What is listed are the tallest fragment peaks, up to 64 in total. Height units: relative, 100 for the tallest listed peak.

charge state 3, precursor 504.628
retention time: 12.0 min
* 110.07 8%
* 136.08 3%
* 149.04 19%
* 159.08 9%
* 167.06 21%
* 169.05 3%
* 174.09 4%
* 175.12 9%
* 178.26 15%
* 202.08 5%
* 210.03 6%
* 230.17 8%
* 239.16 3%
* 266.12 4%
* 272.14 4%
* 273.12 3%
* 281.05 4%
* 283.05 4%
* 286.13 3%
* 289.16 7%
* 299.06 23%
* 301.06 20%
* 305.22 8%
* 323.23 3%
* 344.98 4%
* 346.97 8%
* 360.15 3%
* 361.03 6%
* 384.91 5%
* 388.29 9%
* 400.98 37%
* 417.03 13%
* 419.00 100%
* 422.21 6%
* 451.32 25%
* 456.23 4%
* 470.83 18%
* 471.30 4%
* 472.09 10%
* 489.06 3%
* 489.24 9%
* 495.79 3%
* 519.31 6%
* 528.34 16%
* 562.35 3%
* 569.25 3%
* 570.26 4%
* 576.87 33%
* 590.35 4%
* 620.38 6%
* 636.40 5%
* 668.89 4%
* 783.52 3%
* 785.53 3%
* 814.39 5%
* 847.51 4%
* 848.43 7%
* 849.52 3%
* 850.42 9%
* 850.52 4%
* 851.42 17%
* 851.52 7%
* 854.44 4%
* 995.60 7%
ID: SANSPDGK(+304.21)K(+304.21)
Estimated confidence: 0.99
Not ruled out: none
Mods: a TMTpro tag on K8 and a TMTpro tag on K9 | Calculated monoisotopic mass: 1510.8601 Da | Bonds covered: 6 of 8 | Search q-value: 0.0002 | Taxon: Mus musculus
Peak annotations:
* 110.07 8% ?
* 136.08 3% ?
* 149.04 19% ?
* 159.08 9% b2+
* 167.06 21% ?
* 169.05 3% ?
* 174.09 4% ?
* 175.12 9% ?
* 178.26 15% ?
* 202.08 5% ?
* 210.03 6% ?
* 230.17 8% ?
* 239.16 3% ?
* 266.12 4% ?
* 272.14 4% ?
* 273.12 3% b3+
* 281.05 4% ?
* 283.05 4% ?
* 286.13 3% ?
* 289.16 7% ?
* 299.06 23% ?
* 301.06 20% ?
* 305.22 8% whole tag
* 323.23 3% ?
* 344.98 4% ?
* 346.97 8% ?
* 360.15 3% b4+
* 361.03 6% ?
* 384.91 5% ?
* 388.29 9% ?
* 400.98 37% ?
* 417.03 13% ?
* 419.00 100% ?
* 422.21 6% ?
* 451.32 25% y1+
* 456.23 4% ?
* 470.83 18% y3++
* 471.30 4% ?
* 472.09 10% ?
* 489.06 3% ?
* 489.24 9% ?
* 495.79 3% ?
* 519.31 6% ?
* 528.34 16% y4++
* 562.35 3% ?
* 569.25 3% ?
* 570.26 4% ?
* 576.87 33% y5++
* 590.35 4% ?
* 620.38 6% y6++
* 636.40 5% ?
* 668.89 4% y7-NH3++
* 783.52 3% ?
* 785.53 3% ?
* 814.39 5% ?
* 847.51 4% ?
* 848.43 7% ?
* 849.52 3% ?
* 850.42 9% ?
* 850.52 4% ?
* 851.42 17% ?
* 851.52 7% ?
* 854.44 4% ?
* 995.60 7% ?

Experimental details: The sample originates from Mus musculus. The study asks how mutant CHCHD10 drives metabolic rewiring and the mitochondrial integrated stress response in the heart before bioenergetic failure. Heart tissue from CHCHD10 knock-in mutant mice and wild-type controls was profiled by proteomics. Experimental condition: material: heart. Enzymatic digestion was performed using trypsin. Fragmentation: HCD; instrument: Orbitrap Fusion Lumos.